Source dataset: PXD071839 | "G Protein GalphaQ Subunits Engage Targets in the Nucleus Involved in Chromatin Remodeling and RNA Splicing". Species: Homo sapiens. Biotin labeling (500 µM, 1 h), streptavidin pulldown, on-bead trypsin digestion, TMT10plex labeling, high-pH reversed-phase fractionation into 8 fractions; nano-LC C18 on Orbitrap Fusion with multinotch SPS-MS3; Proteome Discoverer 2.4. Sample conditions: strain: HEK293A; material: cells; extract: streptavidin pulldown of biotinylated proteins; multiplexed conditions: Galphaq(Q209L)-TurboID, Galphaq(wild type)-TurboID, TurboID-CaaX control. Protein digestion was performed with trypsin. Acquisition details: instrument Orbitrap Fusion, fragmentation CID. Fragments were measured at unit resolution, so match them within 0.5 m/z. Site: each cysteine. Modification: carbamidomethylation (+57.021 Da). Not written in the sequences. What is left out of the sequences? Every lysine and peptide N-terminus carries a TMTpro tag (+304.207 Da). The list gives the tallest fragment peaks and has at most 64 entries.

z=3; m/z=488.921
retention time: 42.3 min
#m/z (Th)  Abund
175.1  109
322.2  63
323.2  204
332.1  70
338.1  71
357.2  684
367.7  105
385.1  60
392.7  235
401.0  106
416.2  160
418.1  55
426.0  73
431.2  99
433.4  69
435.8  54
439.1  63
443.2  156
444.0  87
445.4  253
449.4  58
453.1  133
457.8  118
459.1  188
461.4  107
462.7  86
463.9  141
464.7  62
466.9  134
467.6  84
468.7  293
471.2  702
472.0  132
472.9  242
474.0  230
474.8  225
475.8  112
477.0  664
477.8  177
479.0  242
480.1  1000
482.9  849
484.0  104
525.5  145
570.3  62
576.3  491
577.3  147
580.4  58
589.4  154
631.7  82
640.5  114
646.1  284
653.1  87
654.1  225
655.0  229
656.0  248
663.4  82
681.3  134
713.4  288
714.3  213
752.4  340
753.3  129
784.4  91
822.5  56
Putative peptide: SSTTAHCQIR
Estimated probability: 0.99
Next best: nothing close
Elemental formula: C53[13C]7H102N18[15N]2O20S; Calculated mass: 1463.7476 Da; Share of listed intensity explained: 38%; Bonds covered: 7 of 9; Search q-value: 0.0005; Measured neutral mass: 1463.741 Da; Residues the ladder does not order: S1-T3
Peak assignments:
m/z 175.1: y1
m/z 357.2: y5 2+
m/z 392.7: y6 2+
m/z 416.2: y3
m/z 443.2: y7 2+
m/z 445.4: b6 2+
m/z 482.9: precursor-H2O 3+
m/z 525.5: b7 2+
m/z 576.3: y4
m/z 577.3: y4 isotope
m/z 580.4: b3
m/z 589.4: b8 2+
m/z 646.1: b9 2+
m/z 663.4: b4-H2O
m/z 681.3: b4
m/z 713.4: y5
m/z 752.4: b5
m/z 753.3: b5 isotope
m/z 784.4: y6